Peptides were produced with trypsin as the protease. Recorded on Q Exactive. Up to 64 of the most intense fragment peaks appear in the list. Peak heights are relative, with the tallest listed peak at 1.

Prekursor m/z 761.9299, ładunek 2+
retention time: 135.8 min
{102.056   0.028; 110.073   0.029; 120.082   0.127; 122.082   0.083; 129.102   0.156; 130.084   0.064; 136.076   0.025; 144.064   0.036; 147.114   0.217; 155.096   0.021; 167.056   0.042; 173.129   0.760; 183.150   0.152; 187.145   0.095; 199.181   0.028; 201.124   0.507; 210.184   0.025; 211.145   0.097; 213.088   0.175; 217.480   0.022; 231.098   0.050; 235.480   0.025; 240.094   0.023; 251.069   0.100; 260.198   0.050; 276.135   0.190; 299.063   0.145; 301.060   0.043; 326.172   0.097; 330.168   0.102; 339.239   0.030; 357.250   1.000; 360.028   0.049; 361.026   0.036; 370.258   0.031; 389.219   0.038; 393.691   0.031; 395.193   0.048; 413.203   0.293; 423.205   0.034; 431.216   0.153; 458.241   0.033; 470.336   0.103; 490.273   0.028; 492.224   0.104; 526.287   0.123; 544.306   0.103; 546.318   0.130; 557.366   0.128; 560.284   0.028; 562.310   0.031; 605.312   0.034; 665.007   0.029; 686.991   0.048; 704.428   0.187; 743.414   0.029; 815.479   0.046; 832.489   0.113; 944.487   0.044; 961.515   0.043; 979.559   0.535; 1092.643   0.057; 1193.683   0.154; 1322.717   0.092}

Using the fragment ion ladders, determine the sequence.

Precursor m/z 761.9299 at 2+ works out to 1521.845 Da neutral mass.

Reading the y ions from the C-terminus, with water plus a proton (19.018) as the start:
y1 147.114: +128.096 = K
y2 260.198: +113.084 = L/I
y3 357.250: +97.052 = P
y4 470.336: +113.086 = L/I
y5 557.366: +87.030 = S
y6 704.428: +147.062 = F
y7 832.489: +128.061 = Q
y8 979.559: +147.070 = F
y9 1092.643: +113.084 = L/I
y10 1193.683: +101.040 = T
y11 1322.717: +129.034 = E
Interval from the last y ion to the full peptide (MH+): 200.14 = maybe L/I + S, or T + V; order not shown

Series: b; read from: N-terminus; start: a proton (1.007):
b2 201.124: +200.117 = maybe L/I + S, or T + V; order not shown
b3 330.168: +129.044 = E
b4 431.216: +101.048 = T
b5 544.306: +113.090 = L/I

What the steps support is [200.117 Da]ETLFQFSLPLK; they leave the rest open. Any L could be I.

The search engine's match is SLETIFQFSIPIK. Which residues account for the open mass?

SL weighs 200.116, for the gap of 200.117.
The whole peptide comes to 1521.844 Da, against 1521.845 measured.

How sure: secure
Explained peaks: imm. E at 102.056; imm. F at 120.082; y1-H2O at 129.102; y1-NH3 at 130.084; y1 at 147.114; a2 at 173.129; internal IP-CO at 183.150; b2 at 201.124; internal IP at 211.145; internal ET-H2O at 213.088; internal ET at 231.098; y2 at 260.198; internal FQ at 276.135; b3 at 330.168; y3-H2O at 339.239; y3 at 357.250; internal IFQ at 389.219; b4-H2O at 413.203; internal FQF at 423.205; b4 at 431.216; y4 at 470.336; b5-H2O at 526.287; b5 at 544.306; y5 at 557.366; y6 at 704.428; y7-NH3 at 815.479; y7 at 832.489; y8 at 979.559; y9 at 1092.643; y10 at 1193.683; y11 at 1322.717